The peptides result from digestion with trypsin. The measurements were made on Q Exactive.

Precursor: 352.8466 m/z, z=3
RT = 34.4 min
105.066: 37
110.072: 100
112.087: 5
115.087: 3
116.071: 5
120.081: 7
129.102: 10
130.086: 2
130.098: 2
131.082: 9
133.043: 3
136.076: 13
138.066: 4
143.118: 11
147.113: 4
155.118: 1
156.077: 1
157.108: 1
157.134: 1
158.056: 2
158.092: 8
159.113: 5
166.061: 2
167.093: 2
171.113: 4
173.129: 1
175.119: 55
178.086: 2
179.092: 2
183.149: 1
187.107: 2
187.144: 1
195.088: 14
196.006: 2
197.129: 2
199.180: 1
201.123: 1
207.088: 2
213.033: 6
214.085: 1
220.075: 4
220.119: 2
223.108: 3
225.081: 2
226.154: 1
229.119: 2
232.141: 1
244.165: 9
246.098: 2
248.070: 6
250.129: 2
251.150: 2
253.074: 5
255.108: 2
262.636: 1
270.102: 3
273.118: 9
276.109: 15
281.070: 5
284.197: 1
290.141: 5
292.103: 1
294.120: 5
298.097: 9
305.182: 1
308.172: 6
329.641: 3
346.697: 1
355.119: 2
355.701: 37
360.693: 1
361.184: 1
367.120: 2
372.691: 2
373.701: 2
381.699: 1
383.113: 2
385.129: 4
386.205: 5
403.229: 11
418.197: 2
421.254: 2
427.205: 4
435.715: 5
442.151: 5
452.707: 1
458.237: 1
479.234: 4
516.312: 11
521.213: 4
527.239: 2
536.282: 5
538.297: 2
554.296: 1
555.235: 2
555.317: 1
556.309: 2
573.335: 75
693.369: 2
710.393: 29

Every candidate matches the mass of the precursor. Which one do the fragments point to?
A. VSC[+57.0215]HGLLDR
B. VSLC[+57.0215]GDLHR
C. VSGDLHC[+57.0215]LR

A; VSC[+57.0215]HGLLDR.

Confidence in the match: 0.99
Assigned peaks: 110.07 [imm H], 573.34 [y5], 175.12 [y1], 355.70 [y6²⁺], 710.39 [y6], 195.09 [int(HG)], 403.23 [y3], 516.31 [y4], 143.12 [int(GL-CO)], 273.12 [y2-NH3], 298.10 [int(C[+57.0215]H)], 158.09 [y1-NH3], 308.17 [int(HGL)], 248.07 [int(SC[+57.0215])], 159.11 [a2], 435.72 [y7²⁺], 112.09 [imm R-NH3], 386.21 [y3-NH3], 442.15 [int(SC[+57.0215]HG)], 427.21 [y7-NH3²⁺], 171.11 [int(GL)], 220.08 [int(SC[+57.0215]-CO)], 385.13 [int(SC[+57.0215]H)], 479.23 [y8²⁺], 133.04 [imm C(cam)], 270.10 [int(C[+57.0215]H-CO)], 167.09 [int(HG-CO)], 229.12 [int(LD)], 355.12 [int(C[+57.0215]HG)], 556.31 [y5-NH3], 693.37 [y6-NH3], 367.12 [int(SC[+57.0215]H-H2O)], 421.25 [int(HGLL)], 187.11 [b2], 201.12 [int(LD-CO)], 157.11 [y1-H2O], 284.20 [int(GLL)], 346.70 [y6-H2O²⁺]